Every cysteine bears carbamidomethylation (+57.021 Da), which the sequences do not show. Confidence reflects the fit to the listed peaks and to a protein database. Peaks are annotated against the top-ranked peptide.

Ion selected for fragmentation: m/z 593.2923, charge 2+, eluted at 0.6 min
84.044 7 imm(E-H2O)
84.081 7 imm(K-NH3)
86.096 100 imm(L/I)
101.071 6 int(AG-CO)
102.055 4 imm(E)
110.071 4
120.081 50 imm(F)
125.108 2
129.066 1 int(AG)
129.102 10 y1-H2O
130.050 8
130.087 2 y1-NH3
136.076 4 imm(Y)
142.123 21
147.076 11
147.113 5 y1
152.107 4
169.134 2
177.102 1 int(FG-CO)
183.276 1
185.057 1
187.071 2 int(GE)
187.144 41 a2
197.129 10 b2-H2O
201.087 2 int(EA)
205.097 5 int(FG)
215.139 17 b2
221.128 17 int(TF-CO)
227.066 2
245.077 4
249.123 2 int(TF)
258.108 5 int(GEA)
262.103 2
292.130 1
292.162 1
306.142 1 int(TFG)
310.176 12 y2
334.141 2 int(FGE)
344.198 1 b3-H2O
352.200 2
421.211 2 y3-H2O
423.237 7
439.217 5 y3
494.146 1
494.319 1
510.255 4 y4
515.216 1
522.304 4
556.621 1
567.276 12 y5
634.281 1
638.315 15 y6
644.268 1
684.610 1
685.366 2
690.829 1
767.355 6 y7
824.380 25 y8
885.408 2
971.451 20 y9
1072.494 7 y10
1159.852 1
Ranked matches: {"ITFGEAGAEYK": "confident, 99%"}
Molecular formula: C54H80N12O18 | Mass error: -1.1 ppm | Intensity explained: 82% | Bond coverage: 10 of 10 | Observed mass: 1184.570 Da | Stretches of unproven order: none

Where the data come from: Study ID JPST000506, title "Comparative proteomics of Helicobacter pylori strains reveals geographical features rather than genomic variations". Experimental condition: organism: Helicobacter pylori. The peptides come from proteins digested with trypsin.